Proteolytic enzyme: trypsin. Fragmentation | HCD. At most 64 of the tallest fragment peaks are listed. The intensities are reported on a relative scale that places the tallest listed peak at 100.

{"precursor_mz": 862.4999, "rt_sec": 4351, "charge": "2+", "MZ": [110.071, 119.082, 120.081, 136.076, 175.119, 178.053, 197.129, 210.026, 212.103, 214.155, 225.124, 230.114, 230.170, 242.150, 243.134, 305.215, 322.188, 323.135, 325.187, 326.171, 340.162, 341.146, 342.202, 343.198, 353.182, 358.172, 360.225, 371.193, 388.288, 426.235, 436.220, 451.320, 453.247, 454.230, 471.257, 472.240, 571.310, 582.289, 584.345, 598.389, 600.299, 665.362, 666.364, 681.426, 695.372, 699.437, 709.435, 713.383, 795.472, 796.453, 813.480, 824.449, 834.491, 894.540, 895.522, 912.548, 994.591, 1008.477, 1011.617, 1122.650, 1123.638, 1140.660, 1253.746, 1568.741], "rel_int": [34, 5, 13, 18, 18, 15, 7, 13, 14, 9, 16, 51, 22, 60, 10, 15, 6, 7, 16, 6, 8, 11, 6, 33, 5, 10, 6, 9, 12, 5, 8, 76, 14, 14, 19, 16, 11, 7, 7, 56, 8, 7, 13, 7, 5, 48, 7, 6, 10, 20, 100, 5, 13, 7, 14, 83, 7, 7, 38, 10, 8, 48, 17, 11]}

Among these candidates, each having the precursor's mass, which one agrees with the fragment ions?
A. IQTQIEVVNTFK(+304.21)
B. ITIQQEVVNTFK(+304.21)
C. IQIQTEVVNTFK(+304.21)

Option A. b and y ions that find a matching peak: 13 for A, 9 for B and 10 for C.

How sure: secure, 99%
Peak labels: [(451.320, "y1 +K(+304.21)"), (598.389, "y2 +F"), (699.437, "y3 +T"), (813.480, "y4 +N"), (912.548, "y5 +V"), (1011.617, "y6 +V"), (1140.660, "y7 +E"), (1253.746, "y8 +I"), (242.150, "b2 +IQ"), (343.198, "b3 +T"), (471.257, "b4 +Q"), (584.345, "b5 +I"), (713.383, "b6 +E"), (681.426, "y3-H2O"), (795.472, "y4-H2O"), (796.453, "y4-NH3"), (894.540, "y5-H2O"), (895.522, "y5-NH3"), (994.591, "y6-NH3"), (1122.650, "y7-H2O"), (1123.638, "y7-NH3"), (225.124, "b2-NH3"), (325.187, "b3-H2O"), (326.171, "b3-NH3"), (453.247, "b4-H2O"), (454.230, "b4-NH3"), (695.372, "b6-H2O"), (214.155, "a2"), (212.103, "internal QT-H2O"), (230.114, "internal QT"), (243.134, "internal IE"), (340.162, "internal QTQ-H2O"), (342.202, "internal IEV"), (353.182, "internal QIE-H2O"), (358.172, "internal QTQ"), (371.193, "internal QIE"), (472.240, "internal TQIE"), (120.081, "imm(F)"), (305.215, "whole tag")]